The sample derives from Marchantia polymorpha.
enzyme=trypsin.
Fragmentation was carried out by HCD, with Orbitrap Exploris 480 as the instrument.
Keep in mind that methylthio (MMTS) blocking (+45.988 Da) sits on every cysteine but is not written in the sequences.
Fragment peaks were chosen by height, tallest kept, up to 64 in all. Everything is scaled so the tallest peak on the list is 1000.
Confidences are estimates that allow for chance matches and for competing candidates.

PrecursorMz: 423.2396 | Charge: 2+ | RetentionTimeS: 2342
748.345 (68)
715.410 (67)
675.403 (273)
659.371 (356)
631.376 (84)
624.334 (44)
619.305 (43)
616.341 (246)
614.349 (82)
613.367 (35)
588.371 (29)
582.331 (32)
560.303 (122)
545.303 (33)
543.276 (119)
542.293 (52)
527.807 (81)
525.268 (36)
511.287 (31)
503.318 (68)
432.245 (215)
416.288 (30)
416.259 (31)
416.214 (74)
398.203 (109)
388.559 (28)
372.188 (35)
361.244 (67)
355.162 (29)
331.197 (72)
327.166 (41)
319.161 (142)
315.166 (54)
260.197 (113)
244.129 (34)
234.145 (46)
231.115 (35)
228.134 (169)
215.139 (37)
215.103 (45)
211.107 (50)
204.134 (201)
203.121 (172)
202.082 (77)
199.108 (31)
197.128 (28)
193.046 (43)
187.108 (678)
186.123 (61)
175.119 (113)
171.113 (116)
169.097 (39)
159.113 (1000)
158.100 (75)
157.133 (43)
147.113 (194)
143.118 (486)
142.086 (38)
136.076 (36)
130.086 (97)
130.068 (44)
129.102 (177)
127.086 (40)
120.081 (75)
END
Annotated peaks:
y1 +K: 147.113
y2 +G: 204.134
y3 +D: 319.161
y4 +L: 432.245
y5 +Q: 560.303
y6 +V: 659.371
b2 +SV: 187.108
y1-H2O: 129.102
y1-NH3: 130.086
y2-H2O: 186.123
y5-H2O: 542.293
y5-NH3: 543.276
b2-H2O: 169.097
b6-H2O: 624.334
a2: 159.113
int VQ: 228.134
Candidates:
#1 SVVQLDGK, probability 0.99
Mods: none; Formula: C36H64N10O13; Share of listed intensity explained: 51%; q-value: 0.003; Residues the ladder does not order: S1-V2